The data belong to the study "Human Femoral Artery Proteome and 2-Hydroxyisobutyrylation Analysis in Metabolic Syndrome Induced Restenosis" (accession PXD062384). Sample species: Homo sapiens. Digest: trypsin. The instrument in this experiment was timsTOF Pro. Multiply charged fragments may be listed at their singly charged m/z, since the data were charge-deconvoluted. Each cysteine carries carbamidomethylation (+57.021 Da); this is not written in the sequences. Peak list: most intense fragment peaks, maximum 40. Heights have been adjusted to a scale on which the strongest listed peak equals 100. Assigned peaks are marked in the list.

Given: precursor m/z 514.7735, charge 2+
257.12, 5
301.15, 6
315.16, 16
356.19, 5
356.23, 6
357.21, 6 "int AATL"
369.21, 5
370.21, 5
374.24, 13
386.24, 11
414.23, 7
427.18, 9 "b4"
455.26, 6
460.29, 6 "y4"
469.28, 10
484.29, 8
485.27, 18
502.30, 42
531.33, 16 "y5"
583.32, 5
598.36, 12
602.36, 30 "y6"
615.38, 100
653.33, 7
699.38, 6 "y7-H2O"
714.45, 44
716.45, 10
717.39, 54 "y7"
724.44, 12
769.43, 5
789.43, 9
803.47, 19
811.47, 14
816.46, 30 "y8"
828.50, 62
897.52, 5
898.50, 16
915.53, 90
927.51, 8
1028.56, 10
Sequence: (+26)-ADVDAATLAR
Est. probability: 80%
Also possible: none in contention
Neutral mass: 1027.532 Da